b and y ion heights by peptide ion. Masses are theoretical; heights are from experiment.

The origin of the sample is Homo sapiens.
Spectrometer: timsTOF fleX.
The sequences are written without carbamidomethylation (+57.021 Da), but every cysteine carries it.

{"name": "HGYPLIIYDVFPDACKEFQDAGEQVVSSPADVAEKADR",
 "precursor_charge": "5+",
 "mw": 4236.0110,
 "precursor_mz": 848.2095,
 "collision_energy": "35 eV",
 "mz_values": [568.288, 623.307, 672.841, 681.372, 794.456, 957.519, 1072.546, 1171.615, 1318.683, 1344.675],
 "intensity_values": [999, 841, 631, 276, 749, 815, 539, 552, 263, 118],
 "assignment": ["b5", "y12(2+)", "y13(2+)", "b6", "b7", "b8", "b9", "b10", "b11", "y13"]}

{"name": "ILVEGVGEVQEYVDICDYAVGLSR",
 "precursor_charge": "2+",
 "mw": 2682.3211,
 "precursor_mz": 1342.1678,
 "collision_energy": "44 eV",
 "mz_values": [432.257, 602.362, 765.425, 1024.567, 1040.483],
 "intensity_values": [999, 823, 441, 426, 793],
 "assignment": ["y4", "y6", "y7", "b10", "y9"]}

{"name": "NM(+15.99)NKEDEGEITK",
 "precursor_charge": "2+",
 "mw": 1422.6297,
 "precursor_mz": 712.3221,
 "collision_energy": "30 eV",
 "mz_values": [361.245, 547.309, 748.293, 920.421, 934.357, 1048.516, 1162.559, 1277.531],
 "intensity_values": [999, 963, 767, 820, 196, 803, 214, 820],
 "assignment": ["y3", "y5", "b6", "y8", "b8", "y9", "y10", "b11"]}

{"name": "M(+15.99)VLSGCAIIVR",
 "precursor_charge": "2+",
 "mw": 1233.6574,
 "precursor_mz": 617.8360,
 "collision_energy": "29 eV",
 "mz_values": [360.195, 500.355, 571.393, 664.279, 731.423, 735.316, 788.445, 848.400, 875.477, 988.561, 1060.553],
 "intensity_values": [519, 313, 588, 607, 88, 225, 558, 646, 999, 627, 637],
 "assignment": ["b3", "y4", "y5", "b6", "y6", "b7", "y7", "b8", "y8", "y9", "b10"]}

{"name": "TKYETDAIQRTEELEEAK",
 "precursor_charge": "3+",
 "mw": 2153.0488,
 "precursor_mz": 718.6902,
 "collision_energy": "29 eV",
 "mz_values": [623.304, 718.362, 738.330, 881.429, 904.439, 962.960, 968.960, 1004.479],
 "intensity_values": [493, 999, 354, 784, 809, 468, 734, 923],
 "assignment": ["b5", "y6", "b6", "y15(2+)", "b15(2+)", "y16(2+)", "b16(2+)", "b17(2+)"]}

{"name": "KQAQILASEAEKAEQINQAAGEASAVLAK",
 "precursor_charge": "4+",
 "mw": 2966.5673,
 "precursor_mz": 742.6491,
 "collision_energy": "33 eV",
 "mz_values": [430.302, 494.277, 501.340, 520.790, 558.306, 569.341, 585.312, 588.372, 615.328, 659.409, 682.425, 684.878, 749.399, 753.462, 788.451, 813.428, 845.473, 869.970, 916.510, 926.992, 987.547, 991.021, 1026.540, 1040.573, 1115.605, 1229.648],
 "intensity_values": [343, 695, 78, 585, 445, 539, 773, 741, 601, 578, 343, 741, 554, 437, 445, 617, 390, 999, 554, 624, 234, 414, 375, 164, 164, 86],
 "assignment": ["y4", "y11(2+)", "y5", "b10(2+)", "y12(2+)", "b5", "b11(2+)", "y6", "y13(2+)", "y7", "b6", "b13(2+)", "b14(2+)", "b7", "y8", "b15(2+)", "y9", "b16(2+)", "y10", "b17(2+)", "y11", "b18(2+)", "b19(2+)", "b10", "y12", "y13"]}

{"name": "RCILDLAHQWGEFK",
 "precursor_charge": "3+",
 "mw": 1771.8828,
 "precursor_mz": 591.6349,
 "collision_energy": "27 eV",
 "mz_values": [430.223, 490.261, 554.290, 558.285, 658.334, 666.325, 675.840, 740.362, 771.418, 794.383, 842.455, 931.442, 979.514],
 "intensity_values": [701, 999, 403, 557, 490, 586, 874, 711, 365, 86, 577, 394, 596],
 "assignment": ["b3", "b8(2+)", "b9(2+)", "y9(2+)", "b5", "y5", "b11(2+)", "b12(2+)", "b6", "y6", "b7", "y7", "b8"]}